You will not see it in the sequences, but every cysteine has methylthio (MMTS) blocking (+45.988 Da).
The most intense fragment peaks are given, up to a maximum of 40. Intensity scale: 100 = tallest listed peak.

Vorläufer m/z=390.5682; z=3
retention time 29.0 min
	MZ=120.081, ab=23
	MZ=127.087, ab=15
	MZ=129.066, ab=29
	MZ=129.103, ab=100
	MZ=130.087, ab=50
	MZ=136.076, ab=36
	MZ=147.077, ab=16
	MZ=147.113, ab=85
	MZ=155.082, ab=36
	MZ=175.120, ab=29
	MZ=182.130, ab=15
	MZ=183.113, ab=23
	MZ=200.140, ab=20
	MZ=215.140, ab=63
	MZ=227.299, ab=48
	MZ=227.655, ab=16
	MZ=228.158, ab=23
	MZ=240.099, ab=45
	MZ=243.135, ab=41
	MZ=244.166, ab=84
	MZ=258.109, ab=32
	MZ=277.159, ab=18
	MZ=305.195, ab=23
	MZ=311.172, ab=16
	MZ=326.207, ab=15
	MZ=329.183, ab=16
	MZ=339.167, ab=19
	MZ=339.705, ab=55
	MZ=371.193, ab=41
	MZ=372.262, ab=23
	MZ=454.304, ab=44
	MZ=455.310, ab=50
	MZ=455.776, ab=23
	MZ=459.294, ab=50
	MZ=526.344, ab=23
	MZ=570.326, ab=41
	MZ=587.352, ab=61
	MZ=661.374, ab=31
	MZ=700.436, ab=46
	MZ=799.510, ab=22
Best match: IEQVIQSKPK
Match probability: 0.99
PTMs: none; Explained intensity: 58%; Measured neutral mass: 1168.683 Da; Order taken from the database: I1-E2
Peak identities:
	MZ=120.081, ab=23, annotation=?
	MZ=127.087, ab=15, annotation=?
	MZ=129.066, ab=29, annotation=?
	MZ=129.103, ab=100, annotation=y1-H2O
	MZ=130.087, ab=50, annotation=y1-NH3
	MZ=136.076, ab=36, annotation=?
	MZ=147.077, ab=16, annotation=?
	MZ=147.113, ab=85, annotation=y1
	MZ=155.082, ab=36, annotation=?
	MZ=175.120, ab=29, annotation=?
	MZ=182.130, ab=15, annotation=?
	MZ=183.113, ab=23, annotation=?
	MZ=200.140, ab=20, annotation=?
	MZ=215.140, ab=63, annotation=a2
	MZ=227.299, ab=48, annotation=?
	MZ=227.655, ab=16, annotation=?
	MZ=228.158, ab=23, annotation=?
	MZ=240.099, ab=45, annotation=internal EQ-H2O
	MZ=243.135, ab=41, annotation=b2
	MZ=244.166, ab=84, annotation=y2
	MZ=258.109, ab=32, annotation=internal EQ
	MZ=277.159, ab=18, annotation=?
	MZ=305.195, ab=23, annotation=?
	MZ=311.172, ab=16, annotation=internal IQS-H2O
	MZ=326.207, ab=15, annotation=?
	MZ=329.183, ab=16, annotation=internal IQS
	MZ=339.167, ab=19, annotation=?
	MZ=339.705, ab=55, annotation=?
	MZ=371.193, ab=41, annotation=b3
	MZ=372.262, ab=23, annotation=y3
	MZ=454.304, ab=44, annotation=?
	MZ=455.310, ab=50, annotation=?
	MZ=455.776, ab=23, annotation=y8-NH3 2+
	MZ=459.294, ab=50, annotation=y4
	MZ=526.344, ab=23, annotation=?
	MZ=570.326, ab=41, annotation=y5-NH3
	MZ=587.352, ab=61, annotation=y5
	MZ=661.374, ab=31, annotation=?
	MZ=700.436, ab=46, annotation=y6
	MZ=799.510, ab=22, annotation=y7

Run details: Source organism: Arabidopsis thaliana. enzyme=trypsin. Instrument and fragmentation method: Orbitrap Exploris 480, HCD.